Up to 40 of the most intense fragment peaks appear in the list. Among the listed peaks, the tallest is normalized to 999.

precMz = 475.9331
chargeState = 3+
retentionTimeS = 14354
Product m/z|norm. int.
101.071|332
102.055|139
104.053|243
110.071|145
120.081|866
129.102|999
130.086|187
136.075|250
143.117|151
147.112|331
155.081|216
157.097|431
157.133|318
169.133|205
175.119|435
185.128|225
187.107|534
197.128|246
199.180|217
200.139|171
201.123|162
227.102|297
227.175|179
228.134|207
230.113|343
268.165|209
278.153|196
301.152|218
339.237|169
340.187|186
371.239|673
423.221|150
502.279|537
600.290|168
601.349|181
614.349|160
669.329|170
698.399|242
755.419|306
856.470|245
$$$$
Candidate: [Carbamyl]-LATQLTGPVMPVR
Confidence: 99%
Modifications: carbamylation on the N-terminus
Precursor mass error: -2.5 ppm
Explained intensity: 54%
Protein match: Large ribosomal subunit protein eL13 (RPL13, P26373)
Peak identities: 101.071 is immonium Q, 104.053 is immonium M, 129.102 is a1, 155.081 is internal GP, 157.097 is b1, 169.133 is internal PV-CO, 175.119 is y1, 197.128 is internal PV, 200.139 is a2, 228.134 is b2, 230.113 is internal TQ, 301.152 is internal ATQ, 371.239 is y3, 502.279 is y4, 601.349 is y5, 698.399 is y6, 755.419 is y7, 856.470 is y8

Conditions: The origin of the sample is Homo sapiens. Sample conditions: material: cell line; strain: TYKNUCP. Proteins were digested with trypsin. MS2 fragmentation method: HCD.